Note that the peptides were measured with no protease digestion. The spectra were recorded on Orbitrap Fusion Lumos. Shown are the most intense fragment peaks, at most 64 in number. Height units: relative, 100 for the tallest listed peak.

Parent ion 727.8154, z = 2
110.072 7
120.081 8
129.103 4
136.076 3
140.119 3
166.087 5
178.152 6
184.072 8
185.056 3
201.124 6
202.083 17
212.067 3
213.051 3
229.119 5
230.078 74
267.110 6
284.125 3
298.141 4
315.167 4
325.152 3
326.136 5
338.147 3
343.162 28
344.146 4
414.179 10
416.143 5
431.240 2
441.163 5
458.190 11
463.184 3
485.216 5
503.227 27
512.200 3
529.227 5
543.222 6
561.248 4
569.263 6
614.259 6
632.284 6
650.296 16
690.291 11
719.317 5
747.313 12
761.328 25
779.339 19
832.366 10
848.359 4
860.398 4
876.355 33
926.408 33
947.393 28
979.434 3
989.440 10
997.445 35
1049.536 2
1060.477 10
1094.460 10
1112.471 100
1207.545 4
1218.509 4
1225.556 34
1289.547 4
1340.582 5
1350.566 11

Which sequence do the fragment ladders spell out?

The precursor, m/z 727.8154 with charge state 2+, has neutral mass 1453.616 Da.

y series | from C-terminus | start H2O + H+ (19.018):
y1 166.087: +147.069 = F
y 503.227: +337.140 = an unresolved gap
y 650.296: +147.069 = F
y 779.339: +129.043 = E
y 926.408: +147.069 = F
y 997.445: +71.037 = A
y 1112.471: +115.026 = D
y 1225.556: +113.085 = L/I
y 1340.582: +115.026 = D
Step from the final y ion to the whole peptide (MH+): 114.04 = N

b series read N-terminus first; origin at a proton (1.007):
b2 230.078: +229.071 = a gap, perhaps D + N
b3 343.162: +113.084 = L/I
b4 458.190: +115.028 = D
b5 529.227: +71.037 = A
b 1218.509: +689.282 = an unresolved gap
b 1289.547: +71.038 = A
From the final b ion to the full peptide (MH+, water subtracted): 147.07 = F

Joining the ladders at b 1218.509 and y 503.227: 266.11 = a gap, perhaps E + H

These steps get as far as NDLDAFEF<266.11>AF, leaving the gaps open. Leu and Ile weigh the same, so both are written L.

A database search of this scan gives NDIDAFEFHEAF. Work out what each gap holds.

266.11 Da is HE, whose residues add up to 266.102.
Peptide mass: 1453.615 Da (calculated).

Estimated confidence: 99%
Peaks accounted for: 110.072 immonium H, 120.081 immonium F, 166.087 y1, 201.124 internal-DI-28, 202.083 a2, 212.067 b2-18, 213.051 b2-17, 229.119 internal-DI, 230.078 b2, 267.110 internal-HE, 315.167 a3, 325.152 b3-18, 326.136 b3-17, 338.147 internal-HEA, 343.162 b3, 344.146 internal-DID, 414.179 internal-EFH, 441.163 b4-17, 458.190 b4, 463.184 internal-DAFE, 485.216 y4-18, 503.227 y4, 512.200 b5-17, 529.227 b5, 543.222 internal-EFHE, 561.248 internal-FEFH, 632.284 y5-18, 650.296 y5, 761.328 y6-18, 779.339 y6, 926.408 y7, 979.434 y8-18, 997.445 y8, 1094.460 y9-18, 1112.471 y9, 1207.545 y10-18, 1218.509 b10, 1225.556 y10, 1289.547 b11, 1340.582 y11